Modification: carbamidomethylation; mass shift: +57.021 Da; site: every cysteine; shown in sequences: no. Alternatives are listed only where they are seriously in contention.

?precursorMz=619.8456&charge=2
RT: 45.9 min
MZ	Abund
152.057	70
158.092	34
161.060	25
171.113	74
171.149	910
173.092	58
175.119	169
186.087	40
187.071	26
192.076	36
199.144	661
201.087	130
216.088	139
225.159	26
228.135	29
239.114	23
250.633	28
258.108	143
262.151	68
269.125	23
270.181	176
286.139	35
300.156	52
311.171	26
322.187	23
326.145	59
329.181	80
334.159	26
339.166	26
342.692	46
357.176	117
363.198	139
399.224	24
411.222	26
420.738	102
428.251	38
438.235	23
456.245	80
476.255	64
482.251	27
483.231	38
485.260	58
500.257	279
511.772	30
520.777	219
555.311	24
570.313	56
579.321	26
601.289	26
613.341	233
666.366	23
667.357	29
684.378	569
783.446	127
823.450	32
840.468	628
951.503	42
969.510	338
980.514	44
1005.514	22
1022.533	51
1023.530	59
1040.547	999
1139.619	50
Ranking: {"VVAEGVALHTSR": "secure, 99%"}
PTMs: none | Formula: C53H91N17O17 | Monoisotopic mass: 1237.6779 Da | Error: -1.0 ppm | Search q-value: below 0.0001 | Protein match: Nicotinate-nucleotide--dimethylbenzimidazole phosphoribosyltransferase (cobT, Q5LTJ1) | Measured neutral mass: 1237.677 Da | Order not shown by the fragments: none
Assignments:
158.092 y1-NH3
171.113 int(VA)
171.149 a2
173.092 int(AE-CO)
175.119 y1
187.071 int(EG)
199.144 b2
201.087 int(AE)
228.135 int(GVA)
239.114 int(HT)
258.108 int(AEG)
262.151 y2
270.181 b3
286.139 int(EGV)
300.156 int(VAE)
322.187 int(ALH)
326.145 int(HTS)
342.692 y6++
357.176 int(VAEG)
363.198 y3
399.224 b4
420.738 y8++
428.251 a5
438.235 b5-H2O
456.245 b5
476.255 y9-H2O++
482.251 y4-H2O
483.231 y4-NH3
485.260 y9++
500.257 y4
511.772 y10-H2O++
520.777 y10++
555.311 b6
570.313 y11++
613.341 y5
666.366 y6-H2O
667.357 y6-NH3
684.378 y6
783.446 y7
840.468 y8
951.503 y9-H2O
969.510 y9
1022.533 y10-H2O
1023.530 y10-NH3
1040.547 y10
1139.619 y11

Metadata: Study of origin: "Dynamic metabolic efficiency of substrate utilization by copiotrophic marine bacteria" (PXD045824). Species listed for the study: Alteromonas macleodii and Ruegeria pomeroyi DSS-3. Sample conditions: strain: DSS-3; material: cells; medium: glucose + acetate. For digestion, trypsin was used. Mass spectrometer used: Orbitrap Fusion.